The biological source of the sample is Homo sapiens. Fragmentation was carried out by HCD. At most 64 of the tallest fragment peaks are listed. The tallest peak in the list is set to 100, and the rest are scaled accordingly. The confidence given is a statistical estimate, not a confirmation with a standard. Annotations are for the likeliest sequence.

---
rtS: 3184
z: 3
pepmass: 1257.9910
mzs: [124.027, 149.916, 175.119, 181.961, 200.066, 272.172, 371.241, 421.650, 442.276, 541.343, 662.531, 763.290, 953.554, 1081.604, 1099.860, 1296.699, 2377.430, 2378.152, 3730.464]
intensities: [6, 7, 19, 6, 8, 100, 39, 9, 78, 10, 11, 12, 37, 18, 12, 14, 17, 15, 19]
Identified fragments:
ion	m/z
y(2)	272.172
y(4)	442.276
y(3)	371.241
y(9)	953.554
y(1)	175.119
y(10)	1081.604
y(5)	541.343
Putative IDs: {"VYQSMC(+57.02)KPITGTINDLNQQVWTLQGQNLVAVPR": 0.60, "something unlisted": 0.40}